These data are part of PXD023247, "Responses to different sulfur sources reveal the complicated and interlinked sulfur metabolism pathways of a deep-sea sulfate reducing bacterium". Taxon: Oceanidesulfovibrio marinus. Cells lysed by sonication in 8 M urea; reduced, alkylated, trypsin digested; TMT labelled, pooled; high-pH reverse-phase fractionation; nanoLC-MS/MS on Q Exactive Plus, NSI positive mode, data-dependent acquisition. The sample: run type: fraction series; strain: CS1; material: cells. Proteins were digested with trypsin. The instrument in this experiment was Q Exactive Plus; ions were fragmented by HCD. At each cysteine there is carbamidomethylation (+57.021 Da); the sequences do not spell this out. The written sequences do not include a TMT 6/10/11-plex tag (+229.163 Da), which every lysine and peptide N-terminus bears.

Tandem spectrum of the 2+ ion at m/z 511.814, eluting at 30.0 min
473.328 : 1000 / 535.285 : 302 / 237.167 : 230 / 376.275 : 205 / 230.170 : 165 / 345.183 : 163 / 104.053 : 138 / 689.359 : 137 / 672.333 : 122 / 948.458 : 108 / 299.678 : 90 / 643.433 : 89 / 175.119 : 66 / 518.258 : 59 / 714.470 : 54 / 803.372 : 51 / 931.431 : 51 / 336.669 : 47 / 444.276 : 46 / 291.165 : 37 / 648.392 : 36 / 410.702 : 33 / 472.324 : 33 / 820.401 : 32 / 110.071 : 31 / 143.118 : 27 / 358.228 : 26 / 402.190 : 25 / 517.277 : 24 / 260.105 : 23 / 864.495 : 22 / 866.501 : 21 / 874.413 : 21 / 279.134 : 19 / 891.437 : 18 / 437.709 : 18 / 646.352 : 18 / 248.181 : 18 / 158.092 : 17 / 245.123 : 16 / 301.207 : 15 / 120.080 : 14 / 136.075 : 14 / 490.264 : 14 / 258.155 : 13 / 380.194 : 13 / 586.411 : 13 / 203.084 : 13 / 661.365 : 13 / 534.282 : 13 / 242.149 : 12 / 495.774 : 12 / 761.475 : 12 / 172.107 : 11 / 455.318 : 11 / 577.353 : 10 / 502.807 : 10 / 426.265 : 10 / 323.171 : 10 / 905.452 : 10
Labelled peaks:
136.075,imm Y
158.092,y1-NH3+
175.119,y1+
230.170,whole tag
245.123,y2-NH3+
301.207,b1+
502.807,prec-H2O++
577.353,b3+
648.392,b4+
761.475,b5+
Peptide: ALYALSR
Confidence in the match: 90%
Other contenders: n/a
Chemical formula: C44[13C]4H80N11[15N]O12
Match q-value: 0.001
Protein: tRNA pseudouridine synthase B (truB, A0ABX6NL40)
Residues: 131-137
Species: Oceanidesulfovibrio marinus